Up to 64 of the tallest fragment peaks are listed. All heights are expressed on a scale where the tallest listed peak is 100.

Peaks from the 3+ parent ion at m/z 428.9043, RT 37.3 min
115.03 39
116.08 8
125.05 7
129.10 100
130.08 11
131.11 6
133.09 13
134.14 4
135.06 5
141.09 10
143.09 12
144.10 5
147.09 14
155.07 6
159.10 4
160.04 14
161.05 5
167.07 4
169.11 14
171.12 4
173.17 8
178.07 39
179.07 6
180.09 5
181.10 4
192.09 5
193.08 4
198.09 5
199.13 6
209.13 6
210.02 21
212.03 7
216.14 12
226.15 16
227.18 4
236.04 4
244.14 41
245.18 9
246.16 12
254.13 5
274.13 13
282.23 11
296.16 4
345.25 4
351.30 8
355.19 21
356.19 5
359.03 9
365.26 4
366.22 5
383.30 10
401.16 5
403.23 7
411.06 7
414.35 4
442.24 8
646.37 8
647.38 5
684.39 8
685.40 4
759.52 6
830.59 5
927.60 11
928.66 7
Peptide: AASKPALC[+57.0215]LEPK
Confidence: 99%
Other candidates: n/a
Elemental formula: C56H97N15O17S
Precursor mass error: +0.2 ppm
Cleavages seen: 7 of 11
Fragment matches:
115.03 39 a2
116.08 8 ?
125.05 7 b2-H2O
129.10 100 y1-H2O
130.08 11 ?
131.11 6 ?
133.09 13 ?
134.14 4 ?
135.06 5 ?
141.09 10 ?
143.09 12 b2
144.10 5 ?
147.09 14 y1
155.07 6 ?
159.10 4 ?
160.04 14 ?
161.05 5 ?
167.07 4 ?
169.11 14 ?
171.12 4 ?
173.17 8 ?
178.07 39 ?
179.07 6 ?
180.09 5 ?
181.10 4 ?
192.09 5 ?
193.08 4 ?
198.09 5 ?
199.13 6 ?
209.13 6 ?
210.02 21 ?
212.03 7 ?
216.14 12 ?
226.15 16 y2-H2O
227.18 4 ?
236.04 4 ?
244.14 41 y2
245.18 9 ?
246.16 12 ?
254.13 5 ?
274.13 13 ?
282.23 11 ?
296.16 4 ?
345.25 4 ?
351.30 8 ?
355.19 21 y3-H2O
356.19 5 ?
359.03 9 ?
365.26 4 ?
366.22 5 ?
383.30 10 ?
401.16 5 ?
403.23 7 ?
411.06 7 ?
414.35 4 ?
442.24 8 ?
646.37 8 y5
647.38 5 ?
684.39 8 ?
685.40 4 ?
759.52 6 y6
830.59 5 y7
927.60 11 y8
928.66 7 y8+i

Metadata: The proteins were cleaved with trypsin. Note that fragmentation was by HCD. Expect fragment mass errors of up to 0.5 m/z.